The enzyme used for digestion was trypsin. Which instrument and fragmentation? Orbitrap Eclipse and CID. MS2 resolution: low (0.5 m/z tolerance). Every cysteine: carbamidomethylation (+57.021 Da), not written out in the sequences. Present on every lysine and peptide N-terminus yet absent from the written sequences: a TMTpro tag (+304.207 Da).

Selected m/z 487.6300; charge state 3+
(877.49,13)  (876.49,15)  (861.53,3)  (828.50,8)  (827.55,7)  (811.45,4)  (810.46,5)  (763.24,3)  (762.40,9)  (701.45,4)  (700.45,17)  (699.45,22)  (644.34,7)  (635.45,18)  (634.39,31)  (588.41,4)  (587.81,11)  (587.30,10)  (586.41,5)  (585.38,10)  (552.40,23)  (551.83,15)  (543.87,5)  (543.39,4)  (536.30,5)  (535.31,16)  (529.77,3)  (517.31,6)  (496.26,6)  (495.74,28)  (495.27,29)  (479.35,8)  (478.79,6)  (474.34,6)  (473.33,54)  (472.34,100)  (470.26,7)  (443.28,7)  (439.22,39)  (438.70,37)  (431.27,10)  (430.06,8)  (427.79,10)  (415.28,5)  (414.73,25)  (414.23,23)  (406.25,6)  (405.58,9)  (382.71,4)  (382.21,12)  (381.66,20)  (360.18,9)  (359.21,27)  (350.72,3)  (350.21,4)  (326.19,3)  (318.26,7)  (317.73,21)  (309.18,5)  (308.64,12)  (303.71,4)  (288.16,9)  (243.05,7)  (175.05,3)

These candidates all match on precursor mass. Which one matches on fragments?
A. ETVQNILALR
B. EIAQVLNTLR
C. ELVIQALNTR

Option A: ETVQNILALR. Matched fragment ions of the b and y series: 13 for A, 3 for B and 2 for C.

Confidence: 0.99
Peak labels:
175.05: y1
288.16: y2
350.21: y6^2
359.21: y3
360.18: y3 iso1
406.25: a1
414.73: y7^2
439.22: b5^2
472.34: y4
495.27: b6^2
517.31: b2-H2O
535.31: b2
536.30: b2 iso1
551.83: b7^2
585.38: y5
586.41: y5 iso1
587.81: b8^2
634.39: b3
699.45: y6
762.40: b4
763.24: b4 iso1
810.46: y7-NH3
827.55: y7
876.49: b5